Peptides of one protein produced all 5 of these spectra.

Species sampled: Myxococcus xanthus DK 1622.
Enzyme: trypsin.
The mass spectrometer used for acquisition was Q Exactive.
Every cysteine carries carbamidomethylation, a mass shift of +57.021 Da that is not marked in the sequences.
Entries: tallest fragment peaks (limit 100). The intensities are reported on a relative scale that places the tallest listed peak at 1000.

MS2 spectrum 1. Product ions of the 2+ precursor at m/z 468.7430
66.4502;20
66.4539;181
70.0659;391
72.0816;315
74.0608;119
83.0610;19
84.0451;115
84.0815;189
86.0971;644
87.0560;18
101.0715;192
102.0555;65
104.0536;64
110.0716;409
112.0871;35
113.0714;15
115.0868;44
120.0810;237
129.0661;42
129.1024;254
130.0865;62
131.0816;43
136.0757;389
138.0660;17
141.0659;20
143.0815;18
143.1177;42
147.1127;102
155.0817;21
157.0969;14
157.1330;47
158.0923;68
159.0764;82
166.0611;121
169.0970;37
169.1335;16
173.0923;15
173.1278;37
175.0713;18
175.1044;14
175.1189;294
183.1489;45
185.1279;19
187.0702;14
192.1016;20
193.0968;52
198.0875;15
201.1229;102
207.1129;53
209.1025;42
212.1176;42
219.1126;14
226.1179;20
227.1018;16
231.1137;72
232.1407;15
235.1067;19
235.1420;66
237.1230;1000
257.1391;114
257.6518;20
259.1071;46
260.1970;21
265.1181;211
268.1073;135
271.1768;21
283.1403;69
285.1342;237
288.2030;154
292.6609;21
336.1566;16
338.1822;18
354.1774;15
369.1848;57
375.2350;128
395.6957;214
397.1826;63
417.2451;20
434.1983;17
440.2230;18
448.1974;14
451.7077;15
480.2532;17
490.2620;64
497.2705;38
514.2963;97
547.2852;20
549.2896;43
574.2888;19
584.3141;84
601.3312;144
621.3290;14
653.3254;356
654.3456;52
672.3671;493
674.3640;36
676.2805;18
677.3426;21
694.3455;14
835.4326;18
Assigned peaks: {"imm. P": 70.0659, "a1": 74.0608, "imm. E-H2O": 84.0451, "imm. L/I": 86.0971, "imm. E": 102.0555, "imm. R-NH3": 112.0871, "int. AS-CO": 131.0816, "imm. Y": 136.0757, "int. AS-H2O": 141.0659, "y1-NH3": 158.0923, "int. AS": 159.0764, "y1": 175.1189, "int. YA-CO": 207.1129, "int. PE": 227.1018, "int. YA": 235.1067, "a2": 237.1230, "y4 2+": 257.6518, "b2": 265.1181, "y2-NH3": 271.1768, "y2": 288.2030, "b3": 336.1566, "y3": 417.2451, "y4-NH3": 497.2705, "y4": 514.2963, "y5": 601.3312, "y6": 672.3671, "y7": 835.4326}
Peptide: TYASPELR
Confidence: 0.99
Alternative assignments: nothing close

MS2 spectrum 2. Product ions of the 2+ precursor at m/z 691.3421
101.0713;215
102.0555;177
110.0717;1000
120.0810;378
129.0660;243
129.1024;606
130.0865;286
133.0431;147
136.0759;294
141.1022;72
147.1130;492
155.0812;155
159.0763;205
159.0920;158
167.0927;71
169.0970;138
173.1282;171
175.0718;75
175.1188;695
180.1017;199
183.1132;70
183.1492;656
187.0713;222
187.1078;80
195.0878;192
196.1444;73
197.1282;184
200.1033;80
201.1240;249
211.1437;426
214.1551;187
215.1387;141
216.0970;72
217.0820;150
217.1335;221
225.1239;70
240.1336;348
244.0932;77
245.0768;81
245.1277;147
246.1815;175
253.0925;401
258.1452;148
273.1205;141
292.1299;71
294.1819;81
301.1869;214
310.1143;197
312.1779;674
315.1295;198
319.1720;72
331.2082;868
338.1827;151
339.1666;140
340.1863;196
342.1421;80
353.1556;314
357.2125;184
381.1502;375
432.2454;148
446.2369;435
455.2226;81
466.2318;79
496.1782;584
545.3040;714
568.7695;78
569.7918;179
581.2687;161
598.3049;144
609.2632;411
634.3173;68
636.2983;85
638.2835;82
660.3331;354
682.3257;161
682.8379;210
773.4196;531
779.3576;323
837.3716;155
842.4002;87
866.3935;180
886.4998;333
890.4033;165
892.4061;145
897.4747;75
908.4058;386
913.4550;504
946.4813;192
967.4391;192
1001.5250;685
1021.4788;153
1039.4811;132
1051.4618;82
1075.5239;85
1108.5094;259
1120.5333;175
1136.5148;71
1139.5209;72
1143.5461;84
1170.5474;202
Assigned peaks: {"imm. H": 110.0717, "a2": 159.0763, "y1": 175.1188, "b2": 187.0713, "a3": 216.0970, "b3": 244.0932, "int. GHD": 310.1143, "y3": 331.2082, "a4": 353.1556, "b4": 381.1502, "y4": 446.2369, "b5": 496.1782, "y5": 545.3040, "y10 2+": 569.7918, "a6": 581.2687, "y11 2+": 598.3049, "b6": 609.2632, "y6": 660.3331, "parent-H2O 2+": 682.3257, "y7": 773.4196, "b8": 837.3716, "y8": 886.4998, "y9": 1001.5250, "b10": 1051.4618}
Peptide: DAGHDIIDVDGVR
Confidence: 0.99
Alternative assignments: nothing close

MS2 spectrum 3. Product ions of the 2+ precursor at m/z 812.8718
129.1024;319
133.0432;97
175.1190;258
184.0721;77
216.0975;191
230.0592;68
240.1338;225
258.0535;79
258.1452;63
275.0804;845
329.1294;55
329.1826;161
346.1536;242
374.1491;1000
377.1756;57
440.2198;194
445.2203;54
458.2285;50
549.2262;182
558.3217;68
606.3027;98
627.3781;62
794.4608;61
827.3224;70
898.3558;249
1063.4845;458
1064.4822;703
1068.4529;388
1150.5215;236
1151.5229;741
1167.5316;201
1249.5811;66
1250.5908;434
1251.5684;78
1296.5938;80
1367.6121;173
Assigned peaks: {"y1": 175.1190, "b2-H2O": 240.1338, "b2": 258.1452, "b3": 329.1826, "y3": 377.1756, "b4-H2O": 440.2198, "b4": 458.2285, "y5": 549.2262, "y7": 827.3224, "y8": 898.3558, "y10": 1068.4529, "y11": 1167.5316, "y13": 1367.6121}
Peptide: EKAEVGIAYDGDSDR
Confidence: 0.90
Alternative assignments: nothing close

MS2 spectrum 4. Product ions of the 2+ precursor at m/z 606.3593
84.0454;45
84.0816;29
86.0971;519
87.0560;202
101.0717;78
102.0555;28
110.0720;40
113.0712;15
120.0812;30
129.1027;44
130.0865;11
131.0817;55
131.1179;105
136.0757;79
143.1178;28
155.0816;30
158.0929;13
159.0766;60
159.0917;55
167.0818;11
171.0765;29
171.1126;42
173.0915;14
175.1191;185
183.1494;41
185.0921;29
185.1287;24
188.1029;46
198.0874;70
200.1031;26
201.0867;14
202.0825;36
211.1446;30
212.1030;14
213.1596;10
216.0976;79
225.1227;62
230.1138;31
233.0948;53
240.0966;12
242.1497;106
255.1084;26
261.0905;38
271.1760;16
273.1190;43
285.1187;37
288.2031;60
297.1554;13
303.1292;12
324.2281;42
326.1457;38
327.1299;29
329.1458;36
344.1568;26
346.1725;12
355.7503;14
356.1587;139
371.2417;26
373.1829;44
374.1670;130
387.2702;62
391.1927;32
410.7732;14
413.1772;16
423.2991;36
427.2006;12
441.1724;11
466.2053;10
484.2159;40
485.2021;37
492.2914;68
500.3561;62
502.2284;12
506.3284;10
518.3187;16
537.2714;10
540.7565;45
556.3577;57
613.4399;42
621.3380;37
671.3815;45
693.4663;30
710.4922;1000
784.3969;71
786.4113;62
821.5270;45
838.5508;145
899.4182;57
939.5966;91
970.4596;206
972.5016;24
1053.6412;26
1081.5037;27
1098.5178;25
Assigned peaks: {"imm. Q-NH3": 84.0454, "imm. L/I": 86.0971, "imm. N": 87.0560, "imm. Q": 101.0717, "a2": 131.0817, "y1-NH3": 158.0929, "b2": 159.0766, "y1": 175.1191, "int. PI-CO": 183.1494, "int. NT-CO": 188.1029, "int. NT-H2O": 198.0874, "int. SN": 202.0825, "int. PI": 211.1446, "int. TQ-H2O": 212.1030, "int. LV": 213.1596, "int. NT": 216.0976, "int. TQ": 230.1138, "b3-H2O": 255.1084, "y2-NH3": 271.1760, "b3": 273.1190, "int. SNT-H2O": 285.1187, "y2": 288.2031, "int. SNT": 303.1292, "int. PIL": 324.2281, "int. NTQ-H2O": 326.1457, "int. NTQ": 344.1568, "a4": 346.1725, "y6 2+": 355.7503, "b4-H2O": 356.1587, "b4": 374.1670, "y3": 387.2702, "int. PILV": 423.2991, "b5-H2O": 484.2159, "b5-NH3": 485.2021, "y4": 500.3561, "b5": 502.2284, "y9-H2O 2+": 518.3187, "y5": 613.4399, "y6-NH3": 693.4663, "y6": 710.4922, "y7-NH3": 821.5270, "y7": 838.5508, "y8": 939.5966, "y9": 1053.6412}
Peptide: ASNTQPILVLR
Confidence: 0.99
Alternative assignments: nothing close

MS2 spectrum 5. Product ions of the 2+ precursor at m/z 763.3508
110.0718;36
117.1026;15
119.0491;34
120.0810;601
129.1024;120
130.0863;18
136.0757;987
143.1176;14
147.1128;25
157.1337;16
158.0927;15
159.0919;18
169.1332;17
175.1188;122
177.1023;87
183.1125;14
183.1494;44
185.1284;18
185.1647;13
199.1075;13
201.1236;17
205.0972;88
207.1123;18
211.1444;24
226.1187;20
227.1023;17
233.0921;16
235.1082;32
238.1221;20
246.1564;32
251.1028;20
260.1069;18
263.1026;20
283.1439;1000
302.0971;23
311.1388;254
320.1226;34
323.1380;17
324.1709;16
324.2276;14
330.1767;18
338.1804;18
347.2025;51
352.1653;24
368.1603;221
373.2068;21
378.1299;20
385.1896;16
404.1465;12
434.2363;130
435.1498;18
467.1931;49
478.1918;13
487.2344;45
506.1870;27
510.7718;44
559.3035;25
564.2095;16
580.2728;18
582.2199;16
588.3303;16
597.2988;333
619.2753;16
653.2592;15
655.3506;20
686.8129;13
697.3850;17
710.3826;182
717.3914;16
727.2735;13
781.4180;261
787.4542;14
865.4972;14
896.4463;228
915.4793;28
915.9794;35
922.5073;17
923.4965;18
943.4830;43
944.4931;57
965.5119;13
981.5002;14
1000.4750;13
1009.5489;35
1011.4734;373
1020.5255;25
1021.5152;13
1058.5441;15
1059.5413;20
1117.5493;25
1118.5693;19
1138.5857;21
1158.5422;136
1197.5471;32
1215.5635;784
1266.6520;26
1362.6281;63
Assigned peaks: {"imm. F": 120.0810, "imm. Y": 136.0757, "int. AI-CO": 157.1337, "y1-NH3": 158.0927, "y1": 175.1188, "int. FG-CO": 177.1023, "int. AI": 185.1284, "int. FG": 205.0972, "int. YS-H2O": 233.0921, "int. FD-CO": 235.1082, "y2": 246.1564, "int. YS": 251.1028, "int. FD": 263.1026, "a2": 283.1439, "int. DDA": 302.0971, "b2": 311.1388, "int. GFD": 320.1226, "y3-NH3": 330.1767, "y3": 347.2025, "int. FGF": 352.1653, "b3": 368.1603, "int. FDD": 378.1299, "y4": 434.2363, "int. GFDD": 435.1498, "int. FGFD": 467.1931, "y5-NH3": 580.2728, "y5": 597.2988, "y6": 710.3826, "b6-H2O": 727.2735, "y7": 781.4180, "y8": 896.4463, "y9": 1011.4734, "y10": 1158.5422, "y11-H2O": 1197.5471, "y11": 1215.5635, "y12": 1362.6281}
Peptide: YFGFDDAIYSTAR
Confidence: 0.99
Alternative assignments: nothing close

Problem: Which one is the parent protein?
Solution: Phosphomannomutase/phosphoglucomutase (algC, Q1CYA1).

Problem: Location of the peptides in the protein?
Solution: EKAEVGIAYDGDSDR (228-242), YFGFDDAIYSTAR (331-343), TYASPELR (365-372), DAGHDIIDVDGVR (393-405), ASNTQPILVLR (417-427).

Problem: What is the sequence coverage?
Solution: Coverage = 60/456 residues = 13%.